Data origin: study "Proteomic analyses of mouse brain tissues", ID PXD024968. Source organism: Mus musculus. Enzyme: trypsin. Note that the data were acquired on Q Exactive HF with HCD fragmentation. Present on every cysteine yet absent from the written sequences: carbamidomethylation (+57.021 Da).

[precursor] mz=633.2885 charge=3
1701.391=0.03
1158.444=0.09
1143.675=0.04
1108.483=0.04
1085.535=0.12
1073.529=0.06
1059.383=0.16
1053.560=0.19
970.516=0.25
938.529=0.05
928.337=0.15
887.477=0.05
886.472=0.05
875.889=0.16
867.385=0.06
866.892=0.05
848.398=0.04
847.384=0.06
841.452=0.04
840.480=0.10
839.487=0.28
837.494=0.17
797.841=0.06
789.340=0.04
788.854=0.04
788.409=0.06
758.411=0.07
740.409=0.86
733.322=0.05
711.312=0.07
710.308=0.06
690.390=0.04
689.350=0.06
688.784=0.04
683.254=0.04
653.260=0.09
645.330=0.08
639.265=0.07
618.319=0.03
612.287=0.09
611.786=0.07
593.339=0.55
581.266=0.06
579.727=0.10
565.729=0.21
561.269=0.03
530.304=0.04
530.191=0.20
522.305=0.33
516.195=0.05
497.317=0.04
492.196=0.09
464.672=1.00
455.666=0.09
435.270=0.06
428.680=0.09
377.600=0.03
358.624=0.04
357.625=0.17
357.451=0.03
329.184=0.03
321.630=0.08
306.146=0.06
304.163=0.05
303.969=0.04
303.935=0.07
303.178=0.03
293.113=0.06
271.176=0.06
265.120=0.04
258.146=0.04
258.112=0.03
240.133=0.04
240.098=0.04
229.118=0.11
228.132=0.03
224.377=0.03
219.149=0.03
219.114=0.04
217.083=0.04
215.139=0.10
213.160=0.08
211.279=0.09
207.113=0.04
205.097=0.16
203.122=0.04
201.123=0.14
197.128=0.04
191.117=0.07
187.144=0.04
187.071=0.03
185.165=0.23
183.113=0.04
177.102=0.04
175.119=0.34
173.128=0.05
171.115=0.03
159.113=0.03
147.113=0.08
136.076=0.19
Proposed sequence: FGVEQDVDMVFASFIR plus a potassium ion in place of a proton (+37.956 Da), site not determined (confidence 90%)
Source protein: Pyruvate kinase PKM (Pkm, P52480)
Location: 231-246
Fragment assignments:
175.119: y1
435.270: y3
522.305: y4
593.339: y5
740.409: y6
839.487: y7
970.516: y8
1085.535: y9
733.322: y12^2
797.841: y13^2
847.384: y14^2
875.889: y15^2
205.097: b2
304.163: b3
561.269: b5
928.337: b8
1059.383: b9
1158.444: b10
271.176: y2-NH3
788.854: y13-H2O^2
789.340: y13-NH3^2
866.892: y15-H2O^2
867.385: y15-NH3^2
177.102: a2
306.146: int FAS